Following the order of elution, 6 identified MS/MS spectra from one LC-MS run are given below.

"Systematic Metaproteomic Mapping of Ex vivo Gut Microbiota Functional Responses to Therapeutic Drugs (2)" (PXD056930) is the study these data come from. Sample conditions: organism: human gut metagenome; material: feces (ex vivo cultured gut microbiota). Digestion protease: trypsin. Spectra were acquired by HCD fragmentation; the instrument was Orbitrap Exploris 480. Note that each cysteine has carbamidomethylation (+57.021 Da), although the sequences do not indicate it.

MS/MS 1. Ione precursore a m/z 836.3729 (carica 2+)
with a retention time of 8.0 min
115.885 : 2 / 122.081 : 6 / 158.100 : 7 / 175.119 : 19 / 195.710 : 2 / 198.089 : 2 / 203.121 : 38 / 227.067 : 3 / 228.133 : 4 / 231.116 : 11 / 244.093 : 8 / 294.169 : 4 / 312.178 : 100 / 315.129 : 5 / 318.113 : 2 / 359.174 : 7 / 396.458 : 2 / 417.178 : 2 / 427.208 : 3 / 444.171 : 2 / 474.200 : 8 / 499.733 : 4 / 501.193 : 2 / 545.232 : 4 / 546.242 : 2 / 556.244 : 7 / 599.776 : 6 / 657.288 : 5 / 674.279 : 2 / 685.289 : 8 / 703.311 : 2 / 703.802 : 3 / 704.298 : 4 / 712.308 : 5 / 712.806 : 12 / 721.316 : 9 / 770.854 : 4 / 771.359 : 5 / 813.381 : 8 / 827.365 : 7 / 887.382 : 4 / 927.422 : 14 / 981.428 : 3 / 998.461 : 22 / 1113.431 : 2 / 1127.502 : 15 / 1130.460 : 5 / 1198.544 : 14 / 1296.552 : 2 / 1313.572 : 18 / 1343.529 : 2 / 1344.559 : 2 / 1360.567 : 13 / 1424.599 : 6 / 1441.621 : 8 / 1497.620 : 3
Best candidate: MVQDAEANKEEDHR
Estimated confidence: near certain
Calculated mass: 1670.7318 Da | Precursor error: -0.4 ppm | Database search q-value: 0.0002 | Order not shown by the fragments: none
Assignments:
115.885 : 2 none / 122.081 : 6 none / 158.100 : 7 none / 175.119 : 19 y1 / 195.710 : 2 none / 198.089 : 2 none / 203.121 : 38 a2 / 227.067 : 3 none / 228.133 : 4 internal VQ / 231.116 : 11 b2 / 244.093 : 8 internal QD / 294.169 : 4 y2-H2O / 312.178 : 100 y2 / 315.129 : 5 internal QDA / 318.113 : 2 none / 359.174 : 7 b3 / 396.458 : 2 none / 417.178 : 2 none / 427.208 : 3 y3 / 444.171 : 2 internal QDAE / 474.200 : 8 b4 / 499.733 : 4 y8++ / 501.193 : 2 none / 545.232 : 4 b5 / 546.242 : 2 none / 556.244 : 7 y4 / 599.776 : 6 y10++ / 657.288 : 5 y11++ / 674.279 : 2 b6 / 685.289 : 8 y5 / 703.311 : 2 none / 703.802 : 3 none / 704.298 : 4 none / 712.308 : 5 y12-H2O++ / 712.806 : 12 y12-NH3++ / 721.316 : 9 y12++ / 770.854 : 4 y13++ / 771.359 : 5 y13++ M+1 / 813.381 : 8 y6 / 827.365 : 7 precursor-H2O++ / 887.382 : 4 none / 927.422 : 14 y7 / 981.428 : 3 y8-NH3 / 998.461 : 22 y8 / 1113.431 : 2 none / 1127.502 : 15 y9 / 1130.460 : 5 none / 1198.544 : 14 y10 / 1296.552 : 2 y11-NH3 / 1313.572 : 18 y11 / 1343.529 : 2 b12-NH3 / 1344.559 : 2 none / 1360.567 : 13 b12 / 1424.599 : 6 y12-NH3 / 1441.621 : 8 y12 / 1497.620 : 3 b13

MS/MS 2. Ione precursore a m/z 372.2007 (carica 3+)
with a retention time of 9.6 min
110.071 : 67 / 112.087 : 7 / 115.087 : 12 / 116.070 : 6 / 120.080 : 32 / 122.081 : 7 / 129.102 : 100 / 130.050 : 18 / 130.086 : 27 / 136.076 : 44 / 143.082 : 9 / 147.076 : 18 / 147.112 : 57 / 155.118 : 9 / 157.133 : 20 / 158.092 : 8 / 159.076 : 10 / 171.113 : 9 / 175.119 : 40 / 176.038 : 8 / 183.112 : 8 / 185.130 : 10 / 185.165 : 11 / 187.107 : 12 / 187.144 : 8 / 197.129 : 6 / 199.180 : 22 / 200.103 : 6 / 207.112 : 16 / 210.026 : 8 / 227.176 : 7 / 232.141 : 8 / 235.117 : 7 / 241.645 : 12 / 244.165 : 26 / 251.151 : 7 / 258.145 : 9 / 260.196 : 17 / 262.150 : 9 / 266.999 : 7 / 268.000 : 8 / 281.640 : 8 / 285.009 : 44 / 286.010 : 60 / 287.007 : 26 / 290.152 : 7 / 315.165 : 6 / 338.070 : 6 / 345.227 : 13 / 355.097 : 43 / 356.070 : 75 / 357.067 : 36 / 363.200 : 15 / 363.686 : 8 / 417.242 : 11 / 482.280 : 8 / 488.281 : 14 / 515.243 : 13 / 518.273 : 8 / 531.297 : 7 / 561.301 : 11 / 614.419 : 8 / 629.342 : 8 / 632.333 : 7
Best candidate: KAYEELHPK
Estimated confidence: very likely
Calculated mass: 1113.5819 Da | Precursor error: -1.4 ppm | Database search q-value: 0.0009 | Order not shown by the fragments: K1-Y3, E4-H7
Assignments:
110.071 : 67 immonium H / 112.087 : 7 none / 115.087 : 12 none / 116.070 : 6 none / 120.080 : 32 none / 122.081 : 7 none / 129.102 : 100 y1-H2O / 130.050 : 18 none / 130.086 : 27 y1-NH3 / 136.076 : 44 immonium Y / 143.082 : 9 none / 147.076 : 18 none / 147.112 : 57 y1 / 155.118 : 9 none / 157.133 : 20 none / 158.092 : 8 none / 159.076 : 10 none / 171.113 : 9 none / 175.119 : 40 none / 176.038 : 8 none / 183.112 : 8 b2-NH3 / 185.130 : 10 none / 185.165 : 11 none / 187.107 : 12 none / 187.144 : 8 none / 197.129 : 6 none / 199.180 : 22 none / 200.103 : 6 none / 207.112 : 16 none / 210.026 : 8 none / 227.176 : 7 none / 232.141 : 8 none / 235.117 : 7 none / 241.645 : 12 none / 244.165 : 26 y2 / 251.151 : 7 none / 258.145 : 9 none / 260.196 : 17 none / 262.150 : 9 none / 266.999 : 7 none / 268.000 : 8 none / 281.640 : 8 none / 285.009 : 44 none / 286.010 : 60 none / 287.007 : 26 none / 290.152 : 7 none / 315.165 : 6 none / 338.070 : 6 none / 345.227 : 13 none / 355.097 : 43 none / 356.070 : 75 none / 357.067 : 36 none / 363.200 : 15 b3 / 363.686 : 8 none / 417.242 : 11 none / 482.280 : 8 none / 488.281 : 14 none / 515.243 : 13 none / 518.273 : 8 none / 531.297 : 7 none / 561.301 : 11 none / 614.419 : 8 none / 629.342 : 8 none / 632.333 : 7 none

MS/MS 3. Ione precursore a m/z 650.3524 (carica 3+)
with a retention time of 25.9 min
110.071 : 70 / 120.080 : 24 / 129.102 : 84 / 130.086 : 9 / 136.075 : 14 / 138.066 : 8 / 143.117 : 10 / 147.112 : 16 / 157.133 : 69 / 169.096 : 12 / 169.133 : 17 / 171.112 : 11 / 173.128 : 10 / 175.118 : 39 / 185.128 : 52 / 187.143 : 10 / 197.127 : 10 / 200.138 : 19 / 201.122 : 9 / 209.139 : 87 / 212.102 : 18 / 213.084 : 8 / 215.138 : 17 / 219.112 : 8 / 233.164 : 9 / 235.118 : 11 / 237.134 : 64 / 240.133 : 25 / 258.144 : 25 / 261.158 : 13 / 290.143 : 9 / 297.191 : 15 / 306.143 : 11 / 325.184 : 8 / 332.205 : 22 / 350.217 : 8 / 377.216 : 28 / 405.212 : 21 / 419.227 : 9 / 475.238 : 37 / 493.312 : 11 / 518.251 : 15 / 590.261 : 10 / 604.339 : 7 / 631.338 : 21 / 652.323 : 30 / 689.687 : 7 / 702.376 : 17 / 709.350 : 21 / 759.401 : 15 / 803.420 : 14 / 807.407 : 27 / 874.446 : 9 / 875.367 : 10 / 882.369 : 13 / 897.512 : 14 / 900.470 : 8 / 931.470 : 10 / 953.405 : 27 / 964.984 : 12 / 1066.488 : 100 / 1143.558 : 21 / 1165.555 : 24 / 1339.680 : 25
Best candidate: ALEPAKPVPDQTALVEDR
Estimated confidence: near certain
Calculated mass: 1948.0266 Da | Precursor error: +4.5 ppm | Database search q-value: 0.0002 | Order not shown by the fragments: A1-L2, E3-K6, P7-V8, P9-D10, V15-E16
Assignments:
110.071 : 70 none / 120.080 : 24 none / 129.102 : 84 none / 130.086 : 9 none / 136.075 : 14 none / 138.066 : 8 none / 143.117 : 10 none / 147.112 : 16 none / 157.133 : 69 a2 / 169.096 : 12 none / 169.133 : 17 none / 171.112 : 11 none / 173.128 : 10 none / 175.118 : 39 y1 / 185.128 : 52 b2 / 187.143 : 10 none / 197.127 : 10 none / 200.138 : 19 none / 201.122 : 9 none / 209.139 : 87 none / 212.102 : 18 none / 213.084 : 8 none / 215.138 : 17 none / 219.112 : 8 none / 233.164 : 9 none / 235.118 : 11 none / 237.134 : 64 none / 240.133 : 25 none / 258.144 : 25 none / 261.158 : 13 none / 290.143 : 9 y2 / 297.191 : 15 internal PAK / 306.143 : 11 none / 325.184 : 8 none / 332.205 : 22 none / 350.217 : 8 none / 377.216 : 28 none / 405.212 : 21 none / 419.227 : 9 none / 475.238 : 37 none / 493.312 : 11 internal PAKPV / 518.251 : 15 y4 / 590.261 : 10 none / 604.339 : 7 none / 631.338 : 21 y5 / 652.323 : 30 none / 689.687 : 7 none / 702.376 : 17 y6 / 709.350 : 21 none / 759.401 : 15 none / 803.420 : 14 y7 / 807.407 : 27 none / 874.446 : 9 y16-NH3++ / 875.367 : 10 none / 882.369 : 13 none / 897.512 : 14 none / 900.470 : 8 none / 931.470 : 10 y8 / 953.405 : 27 none / 964.984 : 12 none / 1066.488 : 100 none / 1143.558 : 21 y10 / 1165.555 : 24 none / 1339.680 : 25 y12

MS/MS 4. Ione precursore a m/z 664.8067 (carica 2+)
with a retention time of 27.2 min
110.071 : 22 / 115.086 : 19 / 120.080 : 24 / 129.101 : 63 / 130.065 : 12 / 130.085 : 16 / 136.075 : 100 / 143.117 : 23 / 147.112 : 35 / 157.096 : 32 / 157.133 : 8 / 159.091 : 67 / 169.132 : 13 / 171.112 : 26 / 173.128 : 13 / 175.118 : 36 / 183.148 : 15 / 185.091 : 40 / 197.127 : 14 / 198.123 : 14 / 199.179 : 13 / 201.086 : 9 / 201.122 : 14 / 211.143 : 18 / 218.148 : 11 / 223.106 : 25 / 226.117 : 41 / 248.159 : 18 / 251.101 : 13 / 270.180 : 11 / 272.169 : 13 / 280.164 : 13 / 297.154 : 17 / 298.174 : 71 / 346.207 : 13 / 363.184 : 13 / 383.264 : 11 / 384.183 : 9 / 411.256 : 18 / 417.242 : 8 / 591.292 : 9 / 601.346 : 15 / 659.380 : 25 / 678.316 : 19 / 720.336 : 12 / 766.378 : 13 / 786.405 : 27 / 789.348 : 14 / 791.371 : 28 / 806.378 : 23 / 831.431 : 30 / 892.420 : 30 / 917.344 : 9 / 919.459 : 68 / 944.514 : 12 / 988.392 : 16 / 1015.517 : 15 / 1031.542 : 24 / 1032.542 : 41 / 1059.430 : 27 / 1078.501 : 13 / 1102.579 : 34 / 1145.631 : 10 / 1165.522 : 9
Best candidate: GLVAADDYEGYR
Estimated confidence: very likely
Calculated mass: 1327.6044 Da | Precursor error: -4.2 ppm | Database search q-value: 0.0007 | Order not shown by the fragments: G1-L2, A5-Y11
Assignments:
110.071 : 22 none / 115.086 : 19 none / 120.080 : 24 none / 129.101 : 63 none / 130.065 : 12 none / 130.085 : 16 none / 136.075 : 100 immonium Y / 143.117 : 23 a2 / 147.112 : 35 none / 157.096 : 32 none / 157.133 : 8 none / 159.091 : 67 none / 169.132 : 13 none / 171.112 : 26 b2 / 173.128 : 13 none / 175.118 : 36 y1 / 183.148 : 15 none / 185.091 : 40 none / 197.127 : 14 none / 198.123 : 14 none / 199.179 : 13 none / 201.086 : 9 none / 201.122 : 14 none / 211.143 : 18 none / 218.148 : 11 none / 223.106 : 25 none / 226.117 : 41 none / 248.159 : 18 none / 251.101 : 13 none / 270.180 : 11 b3 / 272.169 : 13 none / 280.164 : 13 none / 297.154 : 17 none / 298.174 : 71 none / 346.207 : 13 none / 363.184 : 13 none / 383.264 : 11 none / 384.183 : 9 none / 411.256 : 18 none / 417.242 : 8 none / 591.292 : 9 none / 601.346 : 15 none / 659.380 : 25 none / 678.316 : 19 none / 720.336 : 12 none / 766.378 : 13 none / 786.405 : 27 none / 789.348 : 14 none / 791.371 : 28 none / 806.378 : 23 none / 831.431 : 30 none / 892.420 : 30 none / 917.344 : 9 none / 919.459 : 68 none / 944.514 : 12 none / 988.392 : 16 y8 / 1015.517 : 15 none / 1031.542 : 24 none / 1032.542 : 41 none / 1059.430 : 27 y9 / 1078.501 : 13 none / 1102.579 : 34 none / 1145.631 : 10 none / 1165.522 : 9 none

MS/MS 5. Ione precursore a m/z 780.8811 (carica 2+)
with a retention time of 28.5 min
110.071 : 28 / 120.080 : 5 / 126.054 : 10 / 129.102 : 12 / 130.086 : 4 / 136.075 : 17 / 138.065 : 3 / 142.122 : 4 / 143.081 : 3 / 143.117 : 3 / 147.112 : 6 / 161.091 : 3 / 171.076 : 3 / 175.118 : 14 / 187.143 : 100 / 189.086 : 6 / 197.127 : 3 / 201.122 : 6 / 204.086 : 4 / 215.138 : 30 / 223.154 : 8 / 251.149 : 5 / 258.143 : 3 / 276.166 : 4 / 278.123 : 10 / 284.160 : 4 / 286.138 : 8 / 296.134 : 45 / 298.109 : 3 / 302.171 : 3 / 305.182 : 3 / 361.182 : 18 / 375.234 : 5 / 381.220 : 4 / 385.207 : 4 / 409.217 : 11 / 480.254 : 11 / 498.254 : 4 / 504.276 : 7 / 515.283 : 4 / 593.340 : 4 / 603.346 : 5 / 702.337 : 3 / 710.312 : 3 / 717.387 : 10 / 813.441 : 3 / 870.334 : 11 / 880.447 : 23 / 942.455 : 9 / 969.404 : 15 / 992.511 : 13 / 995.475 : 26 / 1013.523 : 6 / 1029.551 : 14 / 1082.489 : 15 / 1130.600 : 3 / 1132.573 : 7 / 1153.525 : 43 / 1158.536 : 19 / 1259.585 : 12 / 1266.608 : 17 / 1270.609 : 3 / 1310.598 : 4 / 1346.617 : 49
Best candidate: TISTYDYNVEVTR
Estimated confidence: near certain
Calculated mass: 1559.7468 Da | Precursor error: +0.6 ppm | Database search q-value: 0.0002 | Order not shown by the fragments: T1-I2
Assignments:
110.071 : 28 none / 120.080 : 5 none / 126.054 : 10 none / 129.102 : 12 none / 130.086 : 4 none / 136.075 : 17 immonium Y / 138.065 : 3 none / 142.122 : 4 none / 143.081 : 3 none / 143.117 : 3 none / 147.112 : 6 none / 161.091 : 3 internal ST-CO / 171.076 : 3 internal ST-H2O / 175.118 : 14 y1 / 187.143 : 100 a2 / 189.086 : 6 internal ST / 197.127 : 3 b2-H2O / 201.122 : 6 internal IS / 204.086 : 4 none / 215.138 : 30 b2 / 223.154 : 8 none / 251.149 : 5 none / 258.143 : 3 none / 276.166 : 4 y2 / 278.123 : 10 none / 284.160 : 4 b3-H2O / 286.138 : 8 none / 296.134 : 45 none / 298.109 : 3 none / 302.171 : 3 b3 / 305.182 : 3 none / 361.182 : 18 none / 375.234 : 5 y3 / 381.220 : 4 none / 385.207 : 4 b4-H2O / 409.217 : 11 none / 480.254 : 11 none / 498.254 : 4 none / 504.276 : 7 y4 / 515.283 : 4 none / 593.340 : 4 none / 603.346 : 5 y5 / 702.337 : 3 none / 710.312 : 3 none / 717.387 : 10 y6 / 813.441 : 3 none / 870.334 : 11 none / 880.447 : 23 y7 / 942.455 : 9 none / 969.404 : 15 none / 992.511 : 13 none / 995.475 : 26 y8 / 1013.523 : 6 none / 1029.551 : 14 none / 1082.489 : 15 none / 1130.600 : 3 none / 1132.573 : 7 none / 1153.525 : 43 none / 1158.536 : 19 y9 / 1259.585 : 12 y10 / 1266.608 : 17 none / 1270.609 : 3 none / 1310.598 : 4 none / 1346.617 : 49 y11

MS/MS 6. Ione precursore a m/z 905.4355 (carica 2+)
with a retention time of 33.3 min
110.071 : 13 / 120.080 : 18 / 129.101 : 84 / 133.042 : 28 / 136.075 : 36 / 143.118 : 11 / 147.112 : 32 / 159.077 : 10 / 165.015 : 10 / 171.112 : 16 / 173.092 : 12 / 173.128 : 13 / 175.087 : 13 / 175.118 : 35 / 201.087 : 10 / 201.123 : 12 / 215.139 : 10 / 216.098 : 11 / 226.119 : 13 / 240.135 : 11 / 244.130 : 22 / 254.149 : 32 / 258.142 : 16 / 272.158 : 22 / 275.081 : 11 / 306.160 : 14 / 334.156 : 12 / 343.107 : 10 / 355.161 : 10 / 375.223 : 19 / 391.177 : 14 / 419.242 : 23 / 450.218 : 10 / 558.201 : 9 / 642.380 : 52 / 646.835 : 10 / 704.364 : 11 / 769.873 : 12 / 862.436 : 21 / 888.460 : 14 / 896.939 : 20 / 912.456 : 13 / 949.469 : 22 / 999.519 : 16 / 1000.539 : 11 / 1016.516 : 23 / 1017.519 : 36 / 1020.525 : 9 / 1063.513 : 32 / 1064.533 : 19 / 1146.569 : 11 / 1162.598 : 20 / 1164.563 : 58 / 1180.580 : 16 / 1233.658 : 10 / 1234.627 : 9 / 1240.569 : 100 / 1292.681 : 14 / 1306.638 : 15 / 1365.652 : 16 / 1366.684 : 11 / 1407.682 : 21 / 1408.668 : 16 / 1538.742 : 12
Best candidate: ASIMDKTNSGTVADLMR
Estimated confidence: very likely
Calculated mass: 1808.8761 Da | Precursor error: -10.8 ppm | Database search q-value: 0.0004 | Order not shown by the fragments: A1-S2, G10-T11, V12-D14
Assignments:
110.071 : 13 none / 120.080 : 18 none / 129.101 : 84 none / 133.042 : 28 none / 136.075 : 36 none / 143.118 : 11 none / 147.112 : 32 none / 159.077 : 10 b2 / 165.015 : 10 none / 171.112 : 16 none / 173.092 : 12 none / 173.128 : 13 none / 175.087 : 13 none / 175.118 : 35 y1 / 201.087 : 10 none / 201.123 : 12 none / 215.139 : 10 none / 216.098 : 11 none / 226.119 : 13 none / 240.135 : 11 internal GTV-H2O / 244.130 : 22 none / 254.149 : 32 b3-H2O / 258.142 : 16 internal GTV / 272.158 : 22 b3 / 275.081 : 11 none / 306.160 : 14 y2 / 334.156 : 12 none / 343.107 : 10 none / 355.161 : 10 none / 375.223 : 19 none / 391.177 : 14 none / 419.242 : 23 y3 / 450.218 : 10 none / 558.201 : 9 none / 642.380 : 52 none / 646.835 : 10 y12++ / 704.364 : 11 y6 / 769.873 : 12 y14++ / 862.436 : 21 y8 / 888.460 : 14 none / 896.939 : 20 precursor-NH3++ / 912.456 : 13 none / 949.469 : 22 y9 / 999.519 : 16 none / 1000.539 : 11 none / 1016.516 : 23 none / 1017.519 : 36 none / 1020.525 : 9 none / 1063.513 : 32 y10 / 1064.533 : 19 none / 1146.569 : 11 y11-H2O / 1162.598 : 20 none / 1164.563 : 58 y11 / 1180.580 : 16 none / 1233.658 : 10 none / 1234.627 : 9 none / 1240.569 : 100 none / 1292.681 : 14 y12 / 1306.638 : 15 none / 1365.652 : 16 none / 1366.684 : 11 none / 1407.682 : 21 y13 / 1408.668 : 16 none / 1538.742 : 12 y14